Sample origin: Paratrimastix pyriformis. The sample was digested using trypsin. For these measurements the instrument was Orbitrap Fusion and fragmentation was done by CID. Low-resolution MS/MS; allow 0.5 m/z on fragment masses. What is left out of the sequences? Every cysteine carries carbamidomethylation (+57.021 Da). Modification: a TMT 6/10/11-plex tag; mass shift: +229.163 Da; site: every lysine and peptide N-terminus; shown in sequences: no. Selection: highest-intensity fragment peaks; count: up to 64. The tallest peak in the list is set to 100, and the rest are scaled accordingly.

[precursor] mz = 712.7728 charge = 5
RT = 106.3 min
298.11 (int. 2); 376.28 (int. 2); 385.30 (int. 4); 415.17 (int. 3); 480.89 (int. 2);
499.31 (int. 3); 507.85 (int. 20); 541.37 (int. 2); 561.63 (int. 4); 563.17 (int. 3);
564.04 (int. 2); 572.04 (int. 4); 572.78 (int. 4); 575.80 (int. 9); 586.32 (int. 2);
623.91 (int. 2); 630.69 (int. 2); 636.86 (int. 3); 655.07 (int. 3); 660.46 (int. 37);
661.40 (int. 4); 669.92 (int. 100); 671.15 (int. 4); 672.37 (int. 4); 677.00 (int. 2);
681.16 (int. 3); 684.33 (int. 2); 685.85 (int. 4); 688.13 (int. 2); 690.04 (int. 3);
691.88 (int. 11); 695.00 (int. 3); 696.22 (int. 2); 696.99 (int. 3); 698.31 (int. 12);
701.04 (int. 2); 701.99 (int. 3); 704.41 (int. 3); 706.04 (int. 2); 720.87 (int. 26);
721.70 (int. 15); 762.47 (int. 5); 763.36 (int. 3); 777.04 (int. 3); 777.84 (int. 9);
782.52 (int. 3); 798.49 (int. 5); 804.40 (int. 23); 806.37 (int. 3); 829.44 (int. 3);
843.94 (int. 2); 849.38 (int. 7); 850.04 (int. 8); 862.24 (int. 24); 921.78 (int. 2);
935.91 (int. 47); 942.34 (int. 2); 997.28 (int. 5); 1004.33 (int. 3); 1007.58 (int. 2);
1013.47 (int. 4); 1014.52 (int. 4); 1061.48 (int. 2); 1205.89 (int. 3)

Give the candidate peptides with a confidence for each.
#1 LSAEQALAHPYLAQFHIPAEEPSCERPIR, firm, 99%

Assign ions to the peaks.
y3 385.30, y8²⁺ 507.85, y4 541.37, b9²⁺ 575.80, b16³⁺ 669.92, y12²⁺ 720.87, y13²⁺ 777.84, y20³⁺ 804.40, b6 829.44, b14²⁺ 862.24, b15²⁺ 935.91, b7 942.34, b8 1013.47, y8 1014.52

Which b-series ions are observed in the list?
b6, b7, b8, b9, b14, b15 and b16.